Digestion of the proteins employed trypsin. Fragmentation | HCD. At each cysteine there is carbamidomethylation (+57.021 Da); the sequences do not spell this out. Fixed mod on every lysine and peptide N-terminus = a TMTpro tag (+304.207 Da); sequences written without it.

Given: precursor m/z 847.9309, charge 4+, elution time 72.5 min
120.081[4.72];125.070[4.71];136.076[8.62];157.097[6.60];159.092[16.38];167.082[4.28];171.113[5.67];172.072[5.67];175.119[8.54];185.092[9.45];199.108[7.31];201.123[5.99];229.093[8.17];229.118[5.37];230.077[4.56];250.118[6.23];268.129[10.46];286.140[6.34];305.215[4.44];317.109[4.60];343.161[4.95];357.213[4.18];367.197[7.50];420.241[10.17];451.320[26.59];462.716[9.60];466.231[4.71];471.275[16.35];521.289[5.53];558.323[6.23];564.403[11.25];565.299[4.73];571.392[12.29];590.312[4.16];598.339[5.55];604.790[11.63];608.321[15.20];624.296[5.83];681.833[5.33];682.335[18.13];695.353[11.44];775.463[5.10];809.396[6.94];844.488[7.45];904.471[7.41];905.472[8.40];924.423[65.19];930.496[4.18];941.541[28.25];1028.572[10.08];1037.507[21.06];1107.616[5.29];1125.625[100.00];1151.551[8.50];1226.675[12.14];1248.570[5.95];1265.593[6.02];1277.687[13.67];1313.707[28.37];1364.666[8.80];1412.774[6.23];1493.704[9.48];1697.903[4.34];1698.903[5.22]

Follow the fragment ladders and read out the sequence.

At charge 4+, a precursor m/z of 847.9309 gives a neutral mass of 3387.694 Da.

y series | from C-terminus | start H2O + H+ (19.018):
y1 175.119: +156.101 = R
y 571.392: +396.273 = a gap, left open
y 844.488: +273.096 = a gap (could be C(+57.02) + L/I, or S + W, in either order)
y 941.541: +97.053 = P
y 1028.572: +87.031 = S
y 1125.625: +97.053 = P
y 1226.675: +101.050 = T
y 1313.707: +87.032 = S
y 1412.774: +99.067 = V
y 1697.903: +285.129 = a gap (could be E + R, or V + W, in either order)
Remaining mass between the last y ion and MH+: 1690.80 = a gap, left open

The b ladder begins at 1.007 (a proton) and is read from the N-terminus:
b1 420.241: +419.234 = D with the terminal +304.21
b2 521.289: +101.048 = T
b3 608.321: +87.032 = S
b4 695.353: +87.032 = S
b5 809.396: +114.043 = N
b6 924.423: +115.027 = D
b7 1037.507: +113.084 = L/I
b8 1151.551: +114.044 = N
b 1265.593: +114.042 = possibly N, or G + G
b 1364.666: +99.073 = V
b 1493.704: +129.038 = E

Given the precursor mass, the b ion at 1493.704 and the y ion at 1697.903 break bonds that are 198.10 apart: a gap (could be P + T, in either order)

That gives DTSSNDLN[114.042 Da]VE[198.10 Da][285.129 Da]VSTPSP[273.096 Da][396.273 Da]R; these steps do not settle the rest. L = Leu or Ile.

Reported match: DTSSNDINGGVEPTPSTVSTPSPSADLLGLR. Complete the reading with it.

Gap 114.042 -> GG (114.043)
Gap 198.10 -> PT (198.100)
Gap 285.129 -> PST (285.132)
Gap 273.096 -> SAD (273.096)
Gap 396.273 -> LLGL (396.274)
Total: 3387.697 Da calculated, 3387.694 Da from the precursor.

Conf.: 99%
Peak identities: 1125.625 = y11, 924.423 = b6, 1313.707 = y13, 941.541 = y9, 1037.507 = b7, 471.275 = y9^2, 608.321 = b3, 571.392 = y5, 1226.675 = y12, 695.353 = b4, 268.129 = internal-GVE-H2O, 420.241 = b1, 1028.572 = y10, 1493.704 = b12, 185.092 = internal-PS, 1364.666 = b11, 175.119 = y1, 1151.551 = b8, 229.093 = internal-NGG, 844.488 = y8, 199.108 = internal-PT, 809.396 = b5, 157.097 = internal-GV, 286.140 = internal-GVE, 1412.774 = y14, 1265.593 = b10, 201.123 = internal-TV, 1248.570 = b10-NH3, 171.113 = internal-LG, 172.072 = internal-NG, 521.289 = b2, 229.118 = internal-DI, 1107.616 = y11-H2O, 1698.903 = y17 isotope, 343.161 = internal-NDI, 317.109 = internal-SND, 230.077 = internal-ND, 305.215 = whole tag, 1697.903 = y17, 167.082 = internal-PS-H2O, 590.312 = b3-H2O